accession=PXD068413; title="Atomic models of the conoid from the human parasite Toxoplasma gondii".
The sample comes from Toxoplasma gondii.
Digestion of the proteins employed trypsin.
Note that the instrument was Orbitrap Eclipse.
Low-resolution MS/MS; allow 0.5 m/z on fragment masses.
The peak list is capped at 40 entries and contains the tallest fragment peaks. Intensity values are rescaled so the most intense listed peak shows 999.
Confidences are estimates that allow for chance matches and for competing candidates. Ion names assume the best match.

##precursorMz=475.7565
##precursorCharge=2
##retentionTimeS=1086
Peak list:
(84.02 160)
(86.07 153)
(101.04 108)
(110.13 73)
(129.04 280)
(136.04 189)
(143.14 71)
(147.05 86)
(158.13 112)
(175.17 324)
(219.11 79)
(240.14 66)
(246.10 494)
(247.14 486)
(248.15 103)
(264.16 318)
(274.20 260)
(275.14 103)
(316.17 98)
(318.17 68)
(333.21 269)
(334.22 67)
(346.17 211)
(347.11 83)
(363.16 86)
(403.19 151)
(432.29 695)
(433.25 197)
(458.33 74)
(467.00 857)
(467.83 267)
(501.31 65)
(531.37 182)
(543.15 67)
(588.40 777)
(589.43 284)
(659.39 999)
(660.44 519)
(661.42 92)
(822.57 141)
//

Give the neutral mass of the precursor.
Mass (neutral) 949.498 Da, computed as (m/z − 1.00728) × 2.

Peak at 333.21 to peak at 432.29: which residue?
Delta = 99.08; match: valine (V) (residue mass 99.07).

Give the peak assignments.
175.17 is y1+ +R; 246.10 is y2+ +A; 333.21 is y3+ +S; 432.29 is y4+ +V; 531.37 is y5+ +V; 588.40 is y6+ +G; 659.39 is y7+ +A; 822.57 is y8+ +Y; 363.16 is b3+ +QYA; 158.13 is y1-NH3+; 316.17 is y3-NH3+; 274.20 is b2-H2O+; 346.17 is b3-NH3+; 403.19 is b4-NH3+; 501.31 is b5-H2O+; 101.04 is a1+; 264.16 is a2+; 467.00 is parent-H2O++; 136.04 is imm. Y; 433.25 is y4+ iso1; 589.43 is y6+ iso1; 660.44 is y7+ iso1

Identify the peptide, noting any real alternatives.
QYAGVVSAR
Est. probability: 99%

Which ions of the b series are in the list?
b3.

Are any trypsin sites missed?
Missed sites: 0.

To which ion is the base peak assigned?
m/z 659.39 is y7+: the last 7 residues (AGVVSAR), charge 1+.